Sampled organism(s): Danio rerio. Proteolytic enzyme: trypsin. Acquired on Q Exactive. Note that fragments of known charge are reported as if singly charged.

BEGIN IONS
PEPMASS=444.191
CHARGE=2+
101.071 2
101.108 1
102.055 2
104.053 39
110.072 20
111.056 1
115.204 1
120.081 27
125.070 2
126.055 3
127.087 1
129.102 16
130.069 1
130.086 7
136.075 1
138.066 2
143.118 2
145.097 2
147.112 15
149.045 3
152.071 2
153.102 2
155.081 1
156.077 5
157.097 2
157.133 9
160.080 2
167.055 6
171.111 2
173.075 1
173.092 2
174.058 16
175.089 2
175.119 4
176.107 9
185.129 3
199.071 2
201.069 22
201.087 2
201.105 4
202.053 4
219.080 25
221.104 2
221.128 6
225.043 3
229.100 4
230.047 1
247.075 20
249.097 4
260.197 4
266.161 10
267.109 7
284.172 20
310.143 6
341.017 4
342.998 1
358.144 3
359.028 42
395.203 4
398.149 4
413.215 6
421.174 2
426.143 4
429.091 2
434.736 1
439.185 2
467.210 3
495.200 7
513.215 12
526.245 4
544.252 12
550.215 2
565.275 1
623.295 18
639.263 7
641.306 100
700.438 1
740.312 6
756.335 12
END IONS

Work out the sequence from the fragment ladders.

Precursor: m/z 444.191; charge: 2+; neutral mass: 886.367 Da.

y series (read from the C-terminus; start 19.018, water plus a proton):
y1 147.112: +128.094 = K
y2 284.172: +137.060 = H
y3 413.215: +129.043 = E
y4 544.252: +131.037 = M
y5 641.306: +97.054 = P
y6 756.335: +115.029 = D
From the last y ion up to MH+: 131.04 = M

The matching peptide is MDPMEHK; 886.368 Da is its calculated mass.

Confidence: very strong
Peak identities:
- 101.108: immonium K
- 102.055: immonium E
- 104.053: immonium M
- 110.072: immonium H
- 129.102: y1-H2O
- 130.086: y1-NH3
- 147.112: y1
- 201.105: internal PM-CO
- 219.080: a2
- 229.100: internal PM
- 247.075: b2
- 249.097: internal EH-H2O
- 266.161: y2-H2O
- 267.109: internal EH
- 284.172: y2
- 358.144: internal PME
- 395.203: y3-H2O
- 398.149: internal MEH
- 413.215: y3
- 495.200: internal PMEH
- 526.245: y4-H2O
- 544.252: y4
- 623.295: y5-H2O
- 641.306: y5
- 756.335: y6